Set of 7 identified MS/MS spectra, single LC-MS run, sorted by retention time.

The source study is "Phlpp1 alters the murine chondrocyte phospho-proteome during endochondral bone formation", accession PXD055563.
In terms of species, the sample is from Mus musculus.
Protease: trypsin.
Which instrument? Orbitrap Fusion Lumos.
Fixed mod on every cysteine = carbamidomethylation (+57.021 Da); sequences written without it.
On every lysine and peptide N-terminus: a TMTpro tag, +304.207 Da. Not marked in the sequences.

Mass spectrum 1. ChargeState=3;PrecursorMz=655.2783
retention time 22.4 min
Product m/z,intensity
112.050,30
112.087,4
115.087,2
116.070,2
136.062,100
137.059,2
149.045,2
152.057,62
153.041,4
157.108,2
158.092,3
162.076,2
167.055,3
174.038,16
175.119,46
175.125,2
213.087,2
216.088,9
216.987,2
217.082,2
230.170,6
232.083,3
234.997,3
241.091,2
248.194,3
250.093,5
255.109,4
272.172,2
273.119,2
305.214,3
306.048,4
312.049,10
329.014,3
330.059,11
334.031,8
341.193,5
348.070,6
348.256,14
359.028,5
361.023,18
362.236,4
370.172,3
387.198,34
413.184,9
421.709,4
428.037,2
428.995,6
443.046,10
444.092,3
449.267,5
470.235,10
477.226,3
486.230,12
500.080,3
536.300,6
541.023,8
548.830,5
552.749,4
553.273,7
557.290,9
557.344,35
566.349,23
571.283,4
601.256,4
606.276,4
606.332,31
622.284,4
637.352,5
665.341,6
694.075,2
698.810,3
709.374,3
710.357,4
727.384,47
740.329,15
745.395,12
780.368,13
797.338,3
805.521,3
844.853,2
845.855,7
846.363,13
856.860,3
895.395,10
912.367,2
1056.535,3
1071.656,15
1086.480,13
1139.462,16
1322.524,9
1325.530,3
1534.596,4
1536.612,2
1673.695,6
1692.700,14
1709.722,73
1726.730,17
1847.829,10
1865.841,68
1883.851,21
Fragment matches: {"y1 +R": 175.119, "y3 +PD": 387.198, "y6 2+ +TRT[Phospho]": 413.184, "b1 +G": 362.236, "b2 +S": 449.267, "b3 +S": 536.300, "b4 +E": 665.341, "b5 +D": 780.368, "b6 +D": 895.395, "b8 +ED": 1139.462, "b10 2+ +TR": 698.810, "y1-H2O": 157.108, "y1-NH3": 158.092, "y2-NH3": 273.119, "y3-NH3": 370.172, "y4-H3PO4": 470.235, "y6-H3PO4": 727.384, "y7-H3PO4 2+": 421.709, "y8-H3PO4 2+": 486.230, "y9-H3PO4": 1086.480, "y10-H3PO4 2+": 601.256, "b11-H3PO4 2+": 740.329, "b13-H3PO4 2+": 846.363, "imm R-NH3": 112.087, "cleaved tag": 305.214}
Shortlist:
* GSSEDDEDTRT[Phospho]PDR [near certain]
Precursor mass error: +0.1 ppm; Bonds covered: 10 of 13; Protein: LEM domain-containing protein 2 (Lemd2, Q6DVA0); Organism: Mus musculus; Neutral mass: 1962.813 Da

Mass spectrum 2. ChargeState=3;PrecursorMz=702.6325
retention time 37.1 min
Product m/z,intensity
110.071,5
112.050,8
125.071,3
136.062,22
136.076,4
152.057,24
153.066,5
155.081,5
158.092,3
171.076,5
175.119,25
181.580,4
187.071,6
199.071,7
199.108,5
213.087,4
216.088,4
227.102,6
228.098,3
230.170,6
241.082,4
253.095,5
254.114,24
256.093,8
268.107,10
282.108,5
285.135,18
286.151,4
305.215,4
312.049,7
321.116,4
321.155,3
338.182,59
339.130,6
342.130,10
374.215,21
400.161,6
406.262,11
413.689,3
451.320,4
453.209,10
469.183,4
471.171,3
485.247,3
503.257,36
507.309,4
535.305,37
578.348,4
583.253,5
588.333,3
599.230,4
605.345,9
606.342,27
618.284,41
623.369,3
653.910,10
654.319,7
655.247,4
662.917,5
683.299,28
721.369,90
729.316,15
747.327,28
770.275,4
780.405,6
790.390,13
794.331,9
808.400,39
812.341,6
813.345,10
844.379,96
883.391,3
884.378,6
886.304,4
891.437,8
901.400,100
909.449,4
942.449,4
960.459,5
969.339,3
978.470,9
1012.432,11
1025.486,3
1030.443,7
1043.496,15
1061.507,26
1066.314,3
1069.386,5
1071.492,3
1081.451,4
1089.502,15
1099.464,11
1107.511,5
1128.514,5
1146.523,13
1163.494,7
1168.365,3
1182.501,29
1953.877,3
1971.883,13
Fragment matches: {"y1 +R": 175.119, "y3 +AQ": 374.215, "y4 +E": 503.257, "y5 +D": 618.284, "y6 +E": 747.327, "y7 +P": 844.379, "y8 +G": 901.400, "y9 +E": 1030.443, "y10 2+ +S[Phospho]": 599.230, "b1 +T": 406.262, "b2 +E": 535.305, "b3 +A": 606.342, "b4 +D": 721.369, "b5 +S": 808.400, "b6 +T": 909.449, "y1-NH3": 158.092, "y2-NH3": 286.151, "y4-H2O": 485.247, "y6-H2O": 729.316, "y7-H2O 2+": 413.689, "y8-H2O": 883.391, "y8-NH3": 884.378, "y9-H2O": 1012.432, "y10-H3PO4": 1099.464, "b3-H2O": 588.333, "b5-H2O": 790.390, "b6-H2O": 891.437, "b7-H3PO4": 978.470, "b8-H3PO4": 1107.511, "a2": 507.309, "a3": 578.348, "a5": 780.405, "GP internal": 155.081, "AD internal": 187.071, "PE-CO internal": 199.108, "PE internal": 227.102, "PED internal": 342.130, "PEDE internal": 471.171, "cleaved tag": 305.215}
Shortlist:
* TEADSTS[Phospho]EGPEDEAQR [near certain]
Precursor mass error: -0.1 ppm; Bonds covered: 14 of 15; Protein: Inverted formin-2 (Inf2, Q0GNC1); Organism: Mus musculus; Neutral mass: 2104.876 Da

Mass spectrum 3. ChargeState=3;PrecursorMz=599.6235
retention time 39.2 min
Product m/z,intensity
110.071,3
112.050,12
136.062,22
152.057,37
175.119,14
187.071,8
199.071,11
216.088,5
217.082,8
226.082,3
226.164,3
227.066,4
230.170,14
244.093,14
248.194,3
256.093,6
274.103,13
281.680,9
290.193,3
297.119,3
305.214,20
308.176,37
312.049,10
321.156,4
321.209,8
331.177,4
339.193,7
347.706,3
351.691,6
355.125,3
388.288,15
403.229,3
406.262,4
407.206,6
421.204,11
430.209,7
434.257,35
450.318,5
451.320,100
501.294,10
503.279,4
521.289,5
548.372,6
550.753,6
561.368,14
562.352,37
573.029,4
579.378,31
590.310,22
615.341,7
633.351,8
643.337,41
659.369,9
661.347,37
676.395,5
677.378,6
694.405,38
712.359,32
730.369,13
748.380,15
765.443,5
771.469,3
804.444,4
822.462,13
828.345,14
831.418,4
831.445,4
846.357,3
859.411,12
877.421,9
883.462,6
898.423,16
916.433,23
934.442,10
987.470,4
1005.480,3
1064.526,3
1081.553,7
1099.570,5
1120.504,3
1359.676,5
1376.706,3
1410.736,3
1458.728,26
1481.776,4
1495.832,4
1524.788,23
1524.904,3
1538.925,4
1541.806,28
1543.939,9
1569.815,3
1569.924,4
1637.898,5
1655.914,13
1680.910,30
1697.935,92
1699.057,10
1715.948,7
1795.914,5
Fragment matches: {"y1 +K": 451.320, "y1 2+": 226.164, "y2 +Q": 579.378, "y2 2+": 290.193, "y3 +D": 694.405, "y3 2+": 347.706, "y4 +A": 765.443, "y5 +G": 822.462, "b1 +E": 434.257, "b2 +S": 521.289, "b5 +S[Phospho]AS": 846.357, "y2-H2O": 561.368, "y2-NH3": 562.352, "y2-NH3 2+": 281.680, "y3-H2O": 676.395, "y3-NH3": 677.378, "y3-NH3 2+": 339.193, "b2-H2O": 503.279, "b3-H3PO4": 590.310, "b4-H3PO4": 661.347, "b5-H3PO4": 748.380, "b5-H2O": 828.345, "b6-H3PO4": 877.421, "b7-H3PO4": 934.442, "b8-H3PO4": 1005.480, "b9-H3PO4": 1120.504, "a1": 406.262, "GAD internal": 244.093, "SEG-H2O internal": 256.093, "SEG internal": 274.103, "cleaved tag": 305.214}
Shortlist:
* ESS[Phospho]ASEGADQK [near certain]
Precursor mass error: +0.0 ppm; Bonds covered: 8 of 10; Neutral mass: 1795.849 Da

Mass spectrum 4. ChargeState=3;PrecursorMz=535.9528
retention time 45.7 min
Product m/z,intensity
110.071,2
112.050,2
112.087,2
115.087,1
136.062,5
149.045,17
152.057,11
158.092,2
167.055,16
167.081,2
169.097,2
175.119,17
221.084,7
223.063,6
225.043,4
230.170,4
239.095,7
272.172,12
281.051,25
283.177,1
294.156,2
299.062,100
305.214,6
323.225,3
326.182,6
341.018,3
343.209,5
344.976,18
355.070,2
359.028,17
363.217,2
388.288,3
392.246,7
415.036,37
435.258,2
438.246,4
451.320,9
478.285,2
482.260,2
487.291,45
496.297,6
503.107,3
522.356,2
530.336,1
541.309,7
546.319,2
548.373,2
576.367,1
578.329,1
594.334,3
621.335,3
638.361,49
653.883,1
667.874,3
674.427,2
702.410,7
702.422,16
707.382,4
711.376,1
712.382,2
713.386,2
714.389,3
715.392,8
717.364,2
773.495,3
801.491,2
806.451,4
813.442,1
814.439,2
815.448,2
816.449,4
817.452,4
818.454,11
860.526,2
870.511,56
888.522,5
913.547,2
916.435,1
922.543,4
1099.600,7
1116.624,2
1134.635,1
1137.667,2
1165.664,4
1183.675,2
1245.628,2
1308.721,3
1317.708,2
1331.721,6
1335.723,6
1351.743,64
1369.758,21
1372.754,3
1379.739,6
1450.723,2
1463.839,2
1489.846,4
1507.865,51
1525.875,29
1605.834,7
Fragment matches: {"y1 +R": 175.119, "y3 +PA": 343.209, "y5 +PT": 541.309, "y6 +P": 638.361, "b1 +S": 392.246, "b3 +PG": 546.319, "b4 +R": 702.422, "b5 +V": 801.491, "y1-NH3": 158.092, "y3-NH3": 326.182, "y6-NH3": 621.335, "y7-H3PO4": 707.382, "y8-H3PO4": 806.451, "y11-H3PO4": 1116.624, "b6-H3PO4": 870.511, "b9-H3PO4": 1165.664, "b9-H2O": 1245.628, "a4": 674.427, "a5": 773.495, "precursor": 1605.834, "imm R-NH3": 112.087, "cleaved tag": 305.214}
Shortlist:
* SPGRVS[Phospho]PPTPAR [near certain]
Precursor mass error: +0.3 ppm; Bonds covered: 8 of 11; Protein: Histone acetyltransferase KAT8 (Kat8, Q9D1P2); Organism: Mus musculus; Neutral mass: 1604.837 Da

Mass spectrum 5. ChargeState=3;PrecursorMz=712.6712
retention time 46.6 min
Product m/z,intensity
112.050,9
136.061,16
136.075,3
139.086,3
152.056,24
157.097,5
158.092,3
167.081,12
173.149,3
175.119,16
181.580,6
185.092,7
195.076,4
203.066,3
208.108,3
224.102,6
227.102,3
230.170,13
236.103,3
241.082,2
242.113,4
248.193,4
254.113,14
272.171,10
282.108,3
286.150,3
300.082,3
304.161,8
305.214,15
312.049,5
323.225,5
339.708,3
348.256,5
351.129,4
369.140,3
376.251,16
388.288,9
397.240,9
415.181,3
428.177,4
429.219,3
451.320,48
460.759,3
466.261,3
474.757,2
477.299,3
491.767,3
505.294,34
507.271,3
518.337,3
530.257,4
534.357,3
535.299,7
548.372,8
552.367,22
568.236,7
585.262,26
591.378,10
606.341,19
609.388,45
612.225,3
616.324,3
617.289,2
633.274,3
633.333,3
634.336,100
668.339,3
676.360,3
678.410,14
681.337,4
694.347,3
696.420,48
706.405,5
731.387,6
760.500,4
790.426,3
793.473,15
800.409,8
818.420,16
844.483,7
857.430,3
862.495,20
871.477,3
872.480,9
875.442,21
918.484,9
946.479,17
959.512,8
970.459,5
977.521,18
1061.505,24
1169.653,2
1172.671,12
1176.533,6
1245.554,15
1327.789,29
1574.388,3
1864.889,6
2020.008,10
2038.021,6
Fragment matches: {"y1 +K": 451.320, "y2 +T": 552.367, "y3 +G": 609.388, "y4 +S": 696.420, "y5 +P": 793.473, "y5 2+": 397.240, "b1 +A": 376.251, "b2 +E": 505.294, "b3 +E": 634.336, "b4 +P": 731.387, "b5 +S": 818.420, "b6 +G": 875.442, "b7 +A": 946.479, "b8 +D": 1061.505, "b9 +D": 1176.533, "y2-H2O": 534.357, "y3-H2O": 591.378, "y4-H2O": 678.410, "y4-H2O 2+": 339.708, "y6-H3PO4": 862.495, "y7-H3PO4": 977.521, "b3-H2O": 616.324, "b5-H2O": 800.409, "b6-H2O": 857.430, "b10-H3PO4": 1245.554, "a1": 348.256, "a2": 477.299, "a3": 606.341, "a5": 790.426, "a7": 918.484, "PS-CO internal": 157.097, "PS-H2O internal": 167.081, "PS internal": 185.092, "PSG-H2O internal": 224.102, "EP internal": 227.102, "PSG internal": 242.113, "PSGAD internal": 428.177, "cleaved tag": 305.214}
Shortlist:
* AEEPSGADDS[Phospho]PSGTK [near certain]
Precursor mass error: +0.0 ppm; Bonds covered: 14 of 14; Protein: Zinc finger CCCH domain-containing protein 11A (Zc3h11a, Q6NZF1); Organism: Mus musculus; Neutral mass: 2134.992 Da

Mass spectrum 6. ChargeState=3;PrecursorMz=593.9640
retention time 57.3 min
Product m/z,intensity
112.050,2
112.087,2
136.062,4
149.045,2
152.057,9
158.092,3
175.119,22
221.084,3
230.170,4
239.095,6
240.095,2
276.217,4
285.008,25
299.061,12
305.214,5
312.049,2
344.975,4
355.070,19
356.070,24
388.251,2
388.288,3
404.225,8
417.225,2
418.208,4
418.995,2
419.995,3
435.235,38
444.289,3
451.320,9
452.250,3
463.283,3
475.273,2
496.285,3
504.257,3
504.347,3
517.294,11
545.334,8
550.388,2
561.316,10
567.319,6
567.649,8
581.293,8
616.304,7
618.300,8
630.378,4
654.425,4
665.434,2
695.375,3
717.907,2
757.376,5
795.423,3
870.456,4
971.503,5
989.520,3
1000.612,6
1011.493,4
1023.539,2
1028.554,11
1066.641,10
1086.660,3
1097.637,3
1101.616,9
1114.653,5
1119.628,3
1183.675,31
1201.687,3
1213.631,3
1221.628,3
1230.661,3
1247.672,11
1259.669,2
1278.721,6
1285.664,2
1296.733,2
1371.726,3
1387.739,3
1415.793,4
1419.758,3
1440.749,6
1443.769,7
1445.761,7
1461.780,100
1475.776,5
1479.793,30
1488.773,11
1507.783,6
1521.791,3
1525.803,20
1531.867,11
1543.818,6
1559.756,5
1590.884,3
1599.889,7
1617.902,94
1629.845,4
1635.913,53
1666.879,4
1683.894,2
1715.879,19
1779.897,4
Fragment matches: {"y1 +R": 175.119, "y3 +PY": 435.235, "b1 +M[Oxidation]": 452.250, "b2 +E": 581.293, "b4 +IT": 795.423, "y1-NH3": 158.092, "y3-H2O": 417.225, "y3-NH3": 418.208, "y4-H3PO4": 504.257, "y5-H3PO4": 618.300, "y9-H3PO4": 1101.616, "y10-H3PO4": 1230.661, "b2-CH4SO": 517.294, "b3-CH4SO": 630.378, "b6-CH4SO": 1000.612, "b7-CH4SO": 1114.653, "b8-H3PO4": 1247.672, "b10-H3PO4": 1507.783, "imm R-NH3": 112.087, "cleaved tag": 305.214}
Shortlist:
* M[Oxidation]EITIRNS[Phospho]PYR [very likely]
Precursor mass error: -0.5 ppm; Bonds covered: 5 of 10; Protein: Cyclin-dependent kinase 11B (Cdk11b, P24788); Organism: Mus musculus; Neutral mass: 1778.870 Da

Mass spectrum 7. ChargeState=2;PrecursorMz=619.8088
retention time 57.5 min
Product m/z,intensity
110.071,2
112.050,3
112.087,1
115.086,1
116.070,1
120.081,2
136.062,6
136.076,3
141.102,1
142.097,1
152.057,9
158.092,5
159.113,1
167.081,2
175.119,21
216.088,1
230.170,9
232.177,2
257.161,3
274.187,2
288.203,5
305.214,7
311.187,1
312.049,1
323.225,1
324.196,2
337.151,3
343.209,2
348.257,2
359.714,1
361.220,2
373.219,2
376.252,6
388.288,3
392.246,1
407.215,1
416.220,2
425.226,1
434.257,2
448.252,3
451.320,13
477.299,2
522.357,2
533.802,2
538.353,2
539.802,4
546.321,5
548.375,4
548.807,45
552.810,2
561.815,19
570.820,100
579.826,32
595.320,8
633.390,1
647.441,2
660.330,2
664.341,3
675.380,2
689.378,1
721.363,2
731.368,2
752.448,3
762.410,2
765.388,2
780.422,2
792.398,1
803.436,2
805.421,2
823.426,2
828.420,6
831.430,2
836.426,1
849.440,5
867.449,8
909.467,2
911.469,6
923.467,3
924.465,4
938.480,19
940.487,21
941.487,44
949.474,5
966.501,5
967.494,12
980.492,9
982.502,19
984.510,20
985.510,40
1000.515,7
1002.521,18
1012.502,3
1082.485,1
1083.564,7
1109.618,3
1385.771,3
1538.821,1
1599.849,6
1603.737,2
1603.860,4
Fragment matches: {"y1 +R": 175.119, "y2 +V": 274.187, "y3 +S": 361.220, "y4 +S": 448.252, "y5 +F": 595.320, "b1 +A": 376.252, "b2 +T": 477.299, "y1-NH3": 158.092, "y2-NH3": 257.161, "y3-H2O": 343.209, "y6-H3PO4": 664.341, "y7-H3PO4": 765.388, "b3-H3PO4": 546.321, "b5-H3PO4": 780.422, "b6-H3PO4": 867.449, "a1": 348.257, "precursor-H3PO4 2+": 570.820, "imm R-NH3": 112.087, "imm F": 120.081, "cleaved tag": 305.214}
Shortlist:
* ATS[Phospho]FSSVR [near certain]
Precursor mass error: +0.2 ppm; Bonds covered: 7 of 7; Protein: Zinc finger protein 185 (Zfp185, G5E8W8); Organism: Mus musculus; Neutral mass: 1237.603 Da